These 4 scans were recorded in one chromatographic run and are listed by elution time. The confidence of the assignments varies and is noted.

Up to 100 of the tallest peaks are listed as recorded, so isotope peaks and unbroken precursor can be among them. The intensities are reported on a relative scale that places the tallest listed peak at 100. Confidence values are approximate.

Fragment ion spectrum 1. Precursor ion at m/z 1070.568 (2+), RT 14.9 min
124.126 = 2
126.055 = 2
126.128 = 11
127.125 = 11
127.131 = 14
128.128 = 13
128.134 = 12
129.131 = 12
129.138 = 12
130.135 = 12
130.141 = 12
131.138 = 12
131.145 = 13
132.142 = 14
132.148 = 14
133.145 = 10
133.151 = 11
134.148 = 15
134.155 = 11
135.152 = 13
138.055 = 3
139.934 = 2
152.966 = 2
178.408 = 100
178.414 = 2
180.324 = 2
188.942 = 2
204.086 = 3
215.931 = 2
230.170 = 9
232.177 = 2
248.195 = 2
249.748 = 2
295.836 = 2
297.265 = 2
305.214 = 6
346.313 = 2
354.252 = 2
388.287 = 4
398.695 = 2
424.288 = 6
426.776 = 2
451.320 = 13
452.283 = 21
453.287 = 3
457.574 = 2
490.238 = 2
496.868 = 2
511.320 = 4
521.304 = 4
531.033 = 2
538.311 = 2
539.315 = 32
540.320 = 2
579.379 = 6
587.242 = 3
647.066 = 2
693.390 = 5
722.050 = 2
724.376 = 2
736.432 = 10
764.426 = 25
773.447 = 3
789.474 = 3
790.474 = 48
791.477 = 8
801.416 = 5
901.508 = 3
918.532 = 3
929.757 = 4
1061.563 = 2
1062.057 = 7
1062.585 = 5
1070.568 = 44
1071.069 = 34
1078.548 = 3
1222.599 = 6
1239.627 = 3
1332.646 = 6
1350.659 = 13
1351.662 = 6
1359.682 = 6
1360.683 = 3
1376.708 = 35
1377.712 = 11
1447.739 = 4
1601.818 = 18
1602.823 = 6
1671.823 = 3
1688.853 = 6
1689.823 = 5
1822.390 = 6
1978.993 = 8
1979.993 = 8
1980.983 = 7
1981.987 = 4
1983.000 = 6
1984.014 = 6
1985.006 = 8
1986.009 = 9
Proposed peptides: {"[+304.2071]-FSPGAP[+15.9949]GGSGSQPNQK[+304.2071]": "70%"}
Fragment ions:
- 126.128: reporter ion
- 127.125: reporter ion
- 127.131: reporter ion
- 128.128: reporter ion
- 128.134: reporter ion
- 129.131: reporter ion
- 129.138: reporter ion
- 130.135: reporter ion
- 130.141: reporter ion
- 131.138: reporter ion
- 131.145: reporter ion
- 132.142: reporter ion
- 132.148: reporter ion
- 133.145: reporter ion
- 133.151: reporter ion
- 134.148: reporter ion
- 134.155: reporter ion
- 135.152: reporter ion
- 305.214: whole tag
- 424.288: a1
- 451.320: y1
- 452.283: b1
- 453.287: b1 13C
- 511.320: a2
- 521.304: b2-18
- 539.315: b2
- 540.320: b2 13C
- 579.379: y2
- 693.390: b4
- 724.376: y12^2
- 736.432: a5
- 764.426: b5
- 773.447: y4-17
- 790.474: y4
- 791.477: y4 13C
- 801.416: y14^2
- 901.508: y5-17
- 918.532: y5
- 1061.563: parent-18^2
- 1062.057: parent-17^2
- 1062.585: y7
- 1070.568: parent^2
- 1071.069: parent^2 13C
- 1078.548: b9
- 1222.599: b11
- 1332.646: b12-18
- 1350.659: b12
- 1351.662: b12 13C
- 1359.682: y11-17
- 1360.683: y11-17 13C
- 1376.708: y11
- 1377.712: y11 13C
- 1601.818: y14
- 1602.823: y14 13C
- 1688.853: y15
- 1689.823: b15

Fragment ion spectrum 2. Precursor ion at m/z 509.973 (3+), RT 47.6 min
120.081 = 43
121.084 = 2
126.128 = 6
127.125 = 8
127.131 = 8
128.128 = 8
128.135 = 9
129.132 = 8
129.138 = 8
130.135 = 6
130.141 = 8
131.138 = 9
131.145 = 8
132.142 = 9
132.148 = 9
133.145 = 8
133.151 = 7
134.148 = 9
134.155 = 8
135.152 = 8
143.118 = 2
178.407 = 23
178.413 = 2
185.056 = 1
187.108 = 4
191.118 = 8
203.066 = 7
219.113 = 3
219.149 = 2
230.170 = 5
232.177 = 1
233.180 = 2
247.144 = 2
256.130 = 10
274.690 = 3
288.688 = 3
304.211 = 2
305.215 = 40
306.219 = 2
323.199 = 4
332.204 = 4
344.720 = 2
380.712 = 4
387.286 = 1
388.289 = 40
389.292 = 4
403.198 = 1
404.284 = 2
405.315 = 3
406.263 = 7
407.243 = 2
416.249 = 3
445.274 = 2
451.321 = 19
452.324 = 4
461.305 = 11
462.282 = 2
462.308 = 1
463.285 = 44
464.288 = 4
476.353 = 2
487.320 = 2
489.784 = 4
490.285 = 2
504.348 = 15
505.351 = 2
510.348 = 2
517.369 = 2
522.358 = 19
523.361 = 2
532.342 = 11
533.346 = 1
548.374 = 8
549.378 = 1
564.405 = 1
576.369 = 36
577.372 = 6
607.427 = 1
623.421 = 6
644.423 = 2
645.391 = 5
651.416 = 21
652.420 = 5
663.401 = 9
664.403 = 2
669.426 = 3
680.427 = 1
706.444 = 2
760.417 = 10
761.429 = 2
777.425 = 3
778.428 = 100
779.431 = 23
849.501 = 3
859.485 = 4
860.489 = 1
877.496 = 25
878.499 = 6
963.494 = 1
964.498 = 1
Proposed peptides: no peptide assigned

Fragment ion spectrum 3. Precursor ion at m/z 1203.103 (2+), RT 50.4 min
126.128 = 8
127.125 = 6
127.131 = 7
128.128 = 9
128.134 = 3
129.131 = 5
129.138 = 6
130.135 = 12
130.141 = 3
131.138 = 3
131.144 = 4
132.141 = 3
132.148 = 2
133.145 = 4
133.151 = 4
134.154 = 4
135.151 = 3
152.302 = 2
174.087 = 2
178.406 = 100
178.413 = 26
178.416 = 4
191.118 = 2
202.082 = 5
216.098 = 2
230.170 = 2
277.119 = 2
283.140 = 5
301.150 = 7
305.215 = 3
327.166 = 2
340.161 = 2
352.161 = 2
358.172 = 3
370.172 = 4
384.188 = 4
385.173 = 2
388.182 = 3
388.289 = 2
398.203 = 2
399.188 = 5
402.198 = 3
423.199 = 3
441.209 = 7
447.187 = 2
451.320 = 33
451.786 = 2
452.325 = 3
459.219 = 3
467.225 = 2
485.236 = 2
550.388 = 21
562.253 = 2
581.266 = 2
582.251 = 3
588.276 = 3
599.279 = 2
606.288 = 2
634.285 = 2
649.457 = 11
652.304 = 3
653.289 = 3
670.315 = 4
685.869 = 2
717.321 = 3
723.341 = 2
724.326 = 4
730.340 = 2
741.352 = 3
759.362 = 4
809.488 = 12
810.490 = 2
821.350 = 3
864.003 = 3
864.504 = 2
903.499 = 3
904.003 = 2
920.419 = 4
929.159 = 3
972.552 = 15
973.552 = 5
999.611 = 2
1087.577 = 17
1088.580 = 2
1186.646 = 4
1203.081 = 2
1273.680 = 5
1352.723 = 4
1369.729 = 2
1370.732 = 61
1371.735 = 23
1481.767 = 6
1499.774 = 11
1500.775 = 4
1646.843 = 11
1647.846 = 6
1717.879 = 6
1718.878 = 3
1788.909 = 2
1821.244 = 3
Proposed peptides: {"NSVTGGTAAFEPSVDYC[+57.0215]VVK[+304.2071]": "99%"}
Fragment ions:
- 126.128: reporter ion
- 127.125: reporter ion
- 127.131: reporter ion
- 128.128: reporter ion
- 128.134: reporter ion
- 129.131: reporter ion
- 129.138: reporter ion
- 130.135: reporter ion
- 130.141: reporter ion
- 131.138: reporter ion
- 131.144: reporter ion
- 132.141: reporter ion
- 132.148: reporter ion
- 133.145: reporter ion
- 133.151: reporter ion
- 134.154: reporter ion
- 135.151: reporter ion
- 174.087: a2
- 202.082: b2
- 216.098: internal-TGG
- 277.119: internal-FE
- 283.140: b3-18
- 301.150: b3
- 305.215: whole tag
- 384.188: b4-18
- 385.173: b4-17
- 399.188: internal-PSVD
- 402.198: b4
- 441.209: b5-18
- 451.320: y1
- 452.325: y1 13C
- 459.219: b5
- 550.388: y2
- 562.253: internal-PSVDY
- 599.279: b7-18
- 649.457: y3
- 670.315: b8-18
- 741.352: b9-18
- 759.362: b9
- 809.488: y4
- 810.490: y4 13C
- 972.552: y5
- 973.552: y5 13C
- 1087.577: y6
- 1088.580: y6 13C
- 1186.646: y7
- 1273.680: y8
- 1352.723: y9-18
- 1370.732: y9
- 1371.735: y9 13C
- 1481.767: y10-18
- 1499.774: y10
- 1500.775: y10 13C
- 1646.843: y11
- 1647.846: y11 13C
- 1717.879: y12
- 1718.878: y12 13C
- 1788.909: y13

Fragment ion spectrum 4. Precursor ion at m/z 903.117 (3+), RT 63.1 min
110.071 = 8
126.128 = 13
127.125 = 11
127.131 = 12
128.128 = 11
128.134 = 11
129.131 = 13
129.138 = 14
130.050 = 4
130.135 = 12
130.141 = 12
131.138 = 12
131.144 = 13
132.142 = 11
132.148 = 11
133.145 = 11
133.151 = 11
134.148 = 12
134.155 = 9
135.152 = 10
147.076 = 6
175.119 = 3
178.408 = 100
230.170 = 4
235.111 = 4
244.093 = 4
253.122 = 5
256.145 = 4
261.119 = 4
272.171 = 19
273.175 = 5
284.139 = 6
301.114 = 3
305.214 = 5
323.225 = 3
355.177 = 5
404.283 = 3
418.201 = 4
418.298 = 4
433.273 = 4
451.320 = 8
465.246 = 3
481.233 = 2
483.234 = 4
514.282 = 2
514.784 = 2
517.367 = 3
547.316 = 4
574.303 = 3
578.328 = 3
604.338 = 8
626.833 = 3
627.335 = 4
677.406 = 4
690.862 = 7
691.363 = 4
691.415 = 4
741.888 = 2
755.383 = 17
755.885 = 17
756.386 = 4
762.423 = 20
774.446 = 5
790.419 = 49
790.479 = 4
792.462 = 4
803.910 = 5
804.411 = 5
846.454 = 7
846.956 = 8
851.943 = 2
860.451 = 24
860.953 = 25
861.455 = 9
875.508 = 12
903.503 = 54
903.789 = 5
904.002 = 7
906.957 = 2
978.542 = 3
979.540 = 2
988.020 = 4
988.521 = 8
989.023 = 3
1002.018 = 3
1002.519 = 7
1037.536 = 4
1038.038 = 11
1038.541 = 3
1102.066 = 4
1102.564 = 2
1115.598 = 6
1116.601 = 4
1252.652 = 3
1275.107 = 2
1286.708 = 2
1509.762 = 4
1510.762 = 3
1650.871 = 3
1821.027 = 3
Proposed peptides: {"[+304.2071]-C[+57.0215]ILTWHHQEPLPWAQSTGNQ": "99%"}
Fragment ions:
- 110.071: immonium H
- 126.128: reporter ion
- 127.125: reporter ion
- 127.131: reporter ion
- 128.128: reporter ion
- 128.134: reporter ion
- 129.131: reporter ion
- 129.138: reporter ion
- 130.135: reporter ion
- 130.141: reporter ion
- 131.138: reporter ion
- 131.144: reporter ion
- 132.142: reporter ion
- 132.148: reporter ion
- 133.145: reporter ion
- 133.151: reporter ion
- 134.148: reporter ion
- 134.155: reporter ion
- 135.152: reporter ion
- 147.076: y1
- 244.093: y2-17
- 261.119: y2
- 301.114: y3-17
- 305.214: whole tag
- 355.177: internal-PWA
- 465.246: b1
- 483.234: internal-PWAQ
- 578.328: b2
- 626.833: b7^2
- 627.335: b7^2 13C
- 690.862: b8^2
- 691.363: b8^2 13C
- 691.415: b3
- 755.383: b9^2
- 755.885: b9^2 13C
- 756.386: b9^2 13C2
- 774.446: b4-18
- 792.462: b4
- 803.910: b10^2
- 804.411: b10^2 13C
- 851.943: b11-17^2
- 860.451: b11^2
- 860.953: b11^2 13C
- 861.455: b11^2 13C2
- 978.542: b5
- 979.540: b5 13C
- 1002.018: b13^2
- 1002.519: b13^2 13C
- 1037.536: b14^2
- 1115.598: b6
- 1116.601: b6 13C
- 1252.652: b7
- 1509.762: b9
- 1510.762: b9 13C

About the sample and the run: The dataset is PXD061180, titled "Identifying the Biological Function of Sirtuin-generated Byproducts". Sample source (organism): Homo sapiens. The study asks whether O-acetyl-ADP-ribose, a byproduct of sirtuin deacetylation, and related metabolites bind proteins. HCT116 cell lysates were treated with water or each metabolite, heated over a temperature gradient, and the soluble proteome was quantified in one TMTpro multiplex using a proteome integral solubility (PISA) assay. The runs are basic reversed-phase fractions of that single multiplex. Recorded for this sample: strain: HCT116; material: cell lysate; extract: soluble fraction after 48-58 °C heat gradient; multiplexed treatments: water control, O-acetyl-ADP-ribose, ADP-ribose, nicotinamide, NAD, AMP (1 mM each). Proteolysis was carried out with trypsin. Instrument used: Orbitrap Fusion Lumos. Fragmentation used: HCD.